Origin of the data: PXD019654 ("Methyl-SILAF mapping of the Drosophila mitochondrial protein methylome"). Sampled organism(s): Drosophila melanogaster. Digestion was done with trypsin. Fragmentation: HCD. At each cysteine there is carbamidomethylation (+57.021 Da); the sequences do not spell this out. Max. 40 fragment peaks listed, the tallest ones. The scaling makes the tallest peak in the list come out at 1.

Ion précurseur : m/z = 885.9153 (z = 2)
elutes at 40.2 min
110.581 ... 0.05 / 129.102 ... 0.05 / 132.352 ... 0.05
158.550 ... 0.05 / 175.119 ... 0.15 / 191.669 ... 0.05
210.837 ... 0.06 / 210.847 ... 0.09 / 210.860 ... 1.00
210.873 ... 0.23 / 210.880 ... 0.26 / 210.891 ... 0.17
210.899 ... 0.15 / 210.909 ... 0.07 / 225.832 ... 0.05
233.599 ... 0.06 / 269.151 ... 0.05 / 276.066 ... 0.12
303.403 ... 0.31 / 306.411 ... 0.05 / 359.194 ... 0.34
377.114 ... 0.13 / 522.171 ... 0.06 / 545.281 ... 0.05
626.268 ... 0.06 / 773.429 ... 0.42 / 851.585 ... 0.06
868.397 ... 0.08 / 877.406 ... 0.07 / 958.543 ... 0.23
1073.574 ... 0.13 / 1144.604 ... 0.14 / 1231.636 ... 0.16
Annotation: 175.12 -> y1+, 773.43 -> y7+, 958.54 -> y9+, 1073.57 -> y10+, 1144.60 -> y11+, 1231.64 -> y12+, 276.07 -> b2+, 377.11 -> b3+, 522.17 -> b4-H2O+
Suggested sequence: CDTYSADGKPTASNKR (confidence 0.99)
Mods: only the fixed ones
Species: Drosophila melanogaster
Observed mass: 1769.816 Da
Order not shown by the fragments: C1-D2, G8-K9, P10-K15